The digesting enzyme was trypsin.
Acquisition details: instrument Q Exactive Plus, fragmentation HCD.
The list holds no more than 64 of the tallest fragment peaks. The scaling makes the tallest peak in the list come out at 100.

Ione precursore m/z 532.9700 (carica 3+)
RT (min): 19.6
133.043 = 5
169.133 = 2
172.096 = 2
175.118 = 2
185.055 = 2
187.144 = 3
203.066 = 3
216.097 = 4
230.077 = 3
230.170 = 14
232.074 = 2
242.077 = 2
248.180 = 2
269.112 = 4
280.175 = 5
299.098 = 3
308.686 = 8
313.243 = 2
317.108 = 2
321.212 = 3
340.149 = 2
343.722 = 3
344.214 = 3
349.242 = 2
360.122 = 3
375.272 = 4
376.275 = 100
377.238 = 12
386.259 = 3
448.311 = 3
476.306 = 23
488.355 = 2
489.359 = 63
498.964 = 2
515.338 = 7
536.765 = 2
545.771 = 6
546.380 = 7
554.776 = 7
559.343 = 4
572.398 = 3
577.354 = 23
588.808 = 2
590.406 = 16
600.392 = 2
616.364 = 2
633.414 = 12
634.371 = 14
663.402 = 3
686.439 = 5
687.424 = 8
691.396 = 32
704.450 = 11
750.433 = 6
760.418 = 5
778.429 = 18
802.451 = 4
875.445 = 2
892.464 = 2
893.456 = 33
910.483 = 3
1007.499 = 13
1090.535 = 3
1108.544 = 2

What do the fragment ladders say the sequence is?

The neutral mass is 1595.888 Da for the 3+ precursor at m/z 532.9700.

y-ion ladder, read starting at the C-terminus, from H2O plus a proton (19.018):
y1 376.275: +357.257 = K(+229.16)
y2 489.359: +113.084 = L/I
y3 590.406: +101.047 = T
y4 704.450: +114.044 = N
Spacing between the final y ion and MH+: 892.45 = unidentified residues

b ions in order from the N-terminus, measured from a proton (1.007):
b1 377.238: +376.231 = F with the terminal +229.16
b2 476.306: +99.068 = V
b3 577.354: +101.048 = T
b4 634.371: +57.017 = G
b5 691.396: +57.025 = G
b6 778.429: +87.033 = S
b7 893.456: +115.027 = D
b8 1007.499: +114.043 = N
b9 1108.544: +101.045 = T
MH+ minus water minus the last b ion: 470.34 = perhaps K(+229.16) + L/I (order unknown)

The peptide matched here is (tmt)-FVTGGSDNTLK(tmt); its mass is calculated as 1595.892 Da. Caveat: nothing in these steps tells L from I.

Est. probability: 99%
Explained peaks:
- 185.055: int. SD-H2O
- 203.066: int. SD
- 216.097: int. NT
- 230.077: int. DN
- 230.170: cleaved tag
- 299.098: int. SDN-H2O
- 317.108: int. SDN
- 343.722: y4-H2O(2+)
- 344.214: y4-NH3(2+)
- 349.242: a1
- 376.275: y1
- 377.238: b1
- 448.311: a2
- 476.306: b2
- 489.359: y2
- 559.343: b3-H2O
- 572.398: y3-H2O
- 577.354: b3
- 590.406: y3
- 616.364: b4-H2O
- 634.371: b4
- 663.402: a5
- 686.439: y4-H2O
- 687.424: y4-NH3
- 691.396: b5
- 704.450: y4
- 750.433: a6
- 760.418: b6-H2O
- 778.429: b6
- 802.451: y5-NH3
- 875.445: b7-H2O
- 893.456: b7
- 1007.499: b8
- 1090.535: b9-H2O
- 1108.544: b9